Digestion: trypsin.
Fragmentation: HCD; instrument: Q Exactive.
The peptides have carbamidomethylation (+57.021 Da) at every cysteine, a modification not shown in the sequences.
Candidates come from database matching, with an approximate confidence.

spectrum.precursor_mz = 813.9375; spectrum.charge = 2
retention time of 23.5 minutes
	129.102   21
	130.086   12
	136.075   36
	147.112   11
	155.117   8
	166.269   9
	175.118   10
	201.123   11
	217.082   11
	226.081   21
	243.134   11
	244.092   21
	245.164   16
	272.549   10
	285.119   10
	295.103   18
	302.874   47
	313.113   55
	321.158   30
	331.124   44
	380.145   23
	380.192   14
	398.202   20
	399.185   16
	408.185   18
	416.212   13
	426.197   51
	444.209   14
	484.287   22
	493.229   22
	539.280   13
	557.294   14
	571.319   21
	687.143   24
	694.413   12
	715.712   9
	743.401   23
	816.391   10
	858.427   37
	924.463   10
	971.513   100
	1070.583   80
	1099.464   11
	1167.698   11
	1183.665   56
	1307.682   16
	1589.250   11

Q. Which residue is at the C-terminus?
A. Lysine, i.e. K.

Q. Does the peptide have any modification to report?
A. None to report.

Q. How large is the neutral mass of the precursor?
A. Applying (m/z − 1.00728) × 2 yields 1625.860 Da.

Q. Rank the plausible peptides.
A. ENSLLVLDTASHSIK
Match probability: 99%

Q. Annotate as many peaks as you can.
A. y1-H2O 129.10 | y1-NH3 130.09 | y1 147.11 | int. SL 201.12 | int. DT 217.08 | b2-H2O 226.08 | b2 244.09 | b3-H2O 313.11 | b3 331.12 | a4 416.21 | b4-H2O 426.20 | b4 444.21 | y4 484.29 | b5-H2O 539.28 | b5 557.29 | y5 571.32 | y7 743.40 | y8 858.43 | y9 971.51 | y10 1070.58 | y11 1183.67